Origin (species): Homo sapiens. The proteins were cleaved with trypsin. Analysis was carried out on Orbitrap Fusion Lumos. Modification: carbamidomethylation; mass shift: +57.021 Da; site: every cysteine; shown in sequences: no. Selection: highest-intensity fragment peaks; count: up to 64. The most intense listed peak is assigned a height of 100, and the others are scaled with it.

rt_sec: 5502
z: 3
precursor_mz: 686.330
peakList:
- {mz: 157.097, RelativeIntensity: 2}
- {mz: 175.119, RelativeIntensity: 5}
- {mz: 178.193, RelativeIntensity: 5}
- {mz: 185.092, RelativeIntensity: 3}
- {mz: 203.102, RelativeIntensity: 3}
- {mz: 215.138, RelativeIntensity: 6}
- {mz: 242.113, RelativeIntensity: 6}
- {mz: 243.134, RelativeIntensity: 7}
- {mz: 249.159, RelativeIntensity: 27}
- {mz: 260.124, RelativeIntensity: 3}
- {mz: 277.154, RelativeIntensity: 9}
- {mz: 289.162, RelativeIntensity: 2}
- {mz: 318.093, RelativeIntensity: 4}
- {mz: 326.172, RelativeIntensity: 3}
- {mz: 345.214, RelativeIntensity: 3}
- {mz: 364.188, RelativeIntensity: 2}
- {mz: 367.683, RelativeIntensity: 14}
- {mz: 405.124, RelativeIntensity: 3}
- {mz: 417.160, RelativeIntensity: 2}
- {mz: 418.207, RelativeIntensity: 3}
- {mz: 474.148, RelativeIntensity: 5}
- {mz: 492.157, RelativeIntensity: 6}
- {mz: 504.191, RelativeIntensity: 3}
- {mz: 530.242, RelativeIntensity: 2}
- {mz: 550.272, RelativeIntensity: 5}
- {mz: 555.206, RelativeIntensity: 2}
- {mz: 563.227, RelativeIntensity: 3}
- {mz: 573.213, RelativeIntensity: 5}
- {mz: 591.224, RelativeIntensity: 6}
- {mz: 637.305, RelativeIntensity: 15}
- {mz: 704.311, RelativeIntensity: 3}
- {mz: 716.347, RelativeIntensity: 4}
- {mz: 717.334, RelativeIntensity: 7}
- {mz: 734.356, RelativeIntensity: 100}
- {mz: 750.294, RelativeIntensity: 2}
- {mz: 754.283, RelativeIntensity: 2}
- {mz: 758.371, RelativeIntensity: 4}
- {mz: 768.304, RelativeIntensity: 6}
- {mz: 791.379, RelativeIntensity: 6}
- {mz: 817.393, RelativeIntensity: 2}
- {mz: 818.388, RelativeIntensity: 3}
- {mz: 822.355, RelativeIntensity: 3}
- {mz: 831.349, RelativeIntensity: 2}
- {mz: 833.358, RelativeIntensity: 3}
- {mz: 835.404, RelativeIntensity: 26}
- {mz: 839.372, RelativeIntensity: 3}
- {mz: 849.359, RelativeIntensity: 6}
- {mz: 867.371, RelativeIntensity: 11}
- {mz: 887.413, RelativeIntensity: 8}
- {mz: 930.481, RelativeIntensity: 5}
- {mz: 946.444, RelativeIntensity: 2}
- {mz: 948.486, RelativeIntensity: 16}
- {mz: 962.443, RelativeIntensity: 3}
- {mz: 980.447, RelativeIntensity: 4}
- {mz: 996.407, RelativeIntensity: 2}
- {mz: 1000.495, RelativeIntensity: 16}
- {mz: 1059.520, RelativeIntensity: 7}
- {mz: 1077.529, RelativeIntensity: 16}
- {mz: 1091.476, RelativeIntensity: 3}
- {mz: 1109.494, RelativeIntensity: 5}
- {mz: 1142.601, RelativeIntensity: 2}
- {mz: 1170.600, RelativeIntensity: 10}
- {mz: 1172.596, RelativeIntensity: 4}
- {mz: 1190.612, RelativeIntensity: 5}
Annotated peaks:
  175.119 y1
  289.162 y2
  550.272 y4
  637.305 y5
  734.356 y6
  367.683 y6++
  835.404 y7
  418.207 y7++
  948.486 y8
  1077.529 y9
  1190.612 y10
  277.154 b2
  364.188 b3
  768.304 b7
  867.371 b8
  980.447 b9
  1109.494 b10
  716.347 y6-H2O
  717.334 y6-NH3
  817.393 y7-H2O
  930.481 y8-H2O
  1059.520 y9-H2O
  1172.596 y10-H2O
  750.294 b7-H2O
  849.359 b8-H2O
  962.443 b9-H2O
  249.159 a2
  839.372 a8
  157.097 int(PS-CO)
  185.092 int(PS)
  215.138 int(LT)
  243.134 int(IE)
  318.093 int(SDD)
  405.124 int(SSDD)
  417.160 int(SDDV)
Proposed peptide: LYSSSDDVIELTPSNFNR
Confidence in the match: near certain
PTMs: none; Protein: Protein disulfide-isomerase A6 (PDIA6, Q15084); Taxon: Homo sapiens; Observed mass: 2055.968 Da; Residues whose order the peaks leave open: L1-Y2, S4-D7, N15-F16